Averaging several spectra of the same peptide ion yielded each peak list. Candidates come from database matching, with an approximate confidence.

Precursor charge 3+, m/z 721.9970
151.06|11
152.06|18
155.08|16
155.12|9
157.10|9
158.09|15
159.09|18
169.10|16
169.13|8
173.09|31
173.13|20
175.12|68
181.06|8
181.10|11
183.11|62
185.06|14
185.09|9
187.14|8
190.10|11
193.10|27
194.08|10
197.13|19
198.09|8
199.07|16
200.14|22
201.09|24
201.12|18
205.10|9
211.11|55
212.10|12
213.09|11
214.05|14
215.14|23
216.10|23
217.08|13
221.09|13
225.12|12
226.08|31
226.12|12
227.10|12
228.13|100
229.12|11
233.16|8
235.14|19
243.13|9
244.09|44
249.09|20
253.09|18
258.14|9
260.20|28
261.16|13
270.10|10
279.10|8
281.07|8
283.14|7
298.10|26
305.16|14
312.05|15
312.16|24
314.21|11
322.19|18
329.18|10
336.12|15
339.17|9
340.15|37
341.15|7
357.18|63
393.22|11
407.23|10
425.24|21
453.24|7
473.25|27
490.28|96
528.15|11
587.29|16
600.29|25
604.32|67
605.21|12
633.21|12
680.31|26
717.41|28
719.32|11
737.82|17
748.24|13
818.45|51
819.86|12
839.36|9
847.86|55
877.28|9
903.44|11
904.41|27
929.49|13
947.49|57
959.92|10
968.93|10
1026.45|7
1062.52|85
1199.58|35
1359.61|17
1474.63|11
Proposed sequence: LNELGYDC[Carbamidomethyl]HDETINPAFR
Confidence: high
Molecular formula: C93H138N26O32S
Monoisotopic mass: 2162.9691 Da
Order not fixed by the main ion series: L1-N2, G5-Y6
Fragment matches: y1-NH3 158.09, internal-PA 169.10, y1 175.12, internal-TI-CO 187.14, internal-GY-CO 193.10, internal-TI-H2O 197.13, a2 200.14, b2-NH3 211.11, internal-NP 212.10, internal-TI 215.14, internal-NE-CO 216.10, internal-GY 221.09, internal-EL-H2O 225.12, internal-NE-H2O 226.08, b2 228.13, internal-EL 243.13, internal-NE 244.09, internal-HD 253.09, internal-C[Carbamidomethyl]H-CO 270.10, internal-YD 279.10, internal-NPA 283.14, internal-C[Carbamidomethyl]H 298.10, y2-NH3 305.16, y2 322.19, a3 329.18, internal-GYD 336.12, b3-H2O 339.17, b3-NH3 340.15, b3-NH3 iso1 341.15, b3 357.18, y3 393.22, b4-NH3 453.24, y4-NH3 473.25, y4 490.28, internal-DC[Carbamidomethyl]HD 528.15, y5-NH3 587.29, y10(2+) 600.29, y5 604.32, y11(2+) 680.31, y6 717.41, y12(2+) 737.82, y7 818.45, y14-NH3(2+) 839.36, y14(2+) 847.86, y15(2+) 904.41, y8-H2O 929.49, y8 947.49, y16-H2O(2+) 959.92, y16(2+) 968.93, y9 1062.52, y10 1199.58, y11 1359.61, y12 1474.63

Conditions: The sample was sourced from Escherichia coli. The experiment used HCD for fragmentation.